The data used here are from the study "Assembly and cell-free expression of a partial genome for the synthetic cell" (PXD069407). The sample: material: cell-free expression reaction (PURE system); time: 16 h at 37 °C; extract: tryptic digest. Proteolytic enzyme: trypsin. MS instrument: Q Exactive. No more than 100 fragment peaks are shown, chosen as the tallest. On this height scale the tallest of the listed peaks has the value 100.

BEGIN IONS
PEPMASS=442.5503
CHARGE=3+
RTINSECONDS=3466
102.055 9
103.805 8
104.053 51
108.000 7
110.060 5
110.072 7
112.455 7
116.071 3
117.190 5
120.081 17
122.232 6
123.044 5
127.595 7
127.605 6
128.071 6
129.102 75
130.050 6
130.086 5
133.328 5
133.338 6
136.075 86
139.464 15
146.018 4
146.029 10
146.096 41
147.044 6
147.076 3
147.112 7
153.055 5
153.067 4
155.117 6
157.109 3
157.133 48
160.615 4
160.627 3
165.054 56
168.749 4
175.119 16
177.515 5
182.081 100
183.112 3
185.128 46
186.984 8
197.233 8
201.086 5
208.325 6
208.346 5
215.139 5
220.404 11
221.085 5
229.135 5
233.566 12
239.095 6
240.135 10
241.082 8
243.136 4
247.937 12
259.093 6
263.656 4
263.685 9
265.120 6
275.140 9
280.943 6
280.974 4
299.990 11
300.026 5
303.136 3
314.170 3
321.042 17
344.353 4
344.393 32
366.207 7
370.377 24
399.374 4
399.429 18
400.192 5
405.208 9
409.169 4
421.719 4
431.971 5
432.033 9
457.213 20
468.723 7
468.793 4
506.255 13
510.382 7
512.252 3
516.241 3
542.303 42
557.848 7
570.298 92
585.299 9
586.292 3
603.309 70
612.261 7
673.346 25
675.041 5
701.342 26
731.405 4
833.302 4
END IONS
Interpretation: (+26.02)-EFYEKPTTER
Confidence in the match: 0.55
Alternatives: none in contention
Neutral mass: 1324.629 Da
Fragment assignments: imm. E at 102.055; imm. F at 120.081; a1+ at 128.071; imm. Y at 136.075; y1-H2O+ at 157.109; y1+ at 175.119; a2+ at 275.140; b2+ at 303.136; y6++ at 366.207; y3+ at 405.208; y7-H2O++ at 421.719; y4+ at 506.255; y8++ at 512.252; y5-H2O+ at 585.299; y5-NH3+ at 586.292; y5+ at 603.309; y6+ at 731.405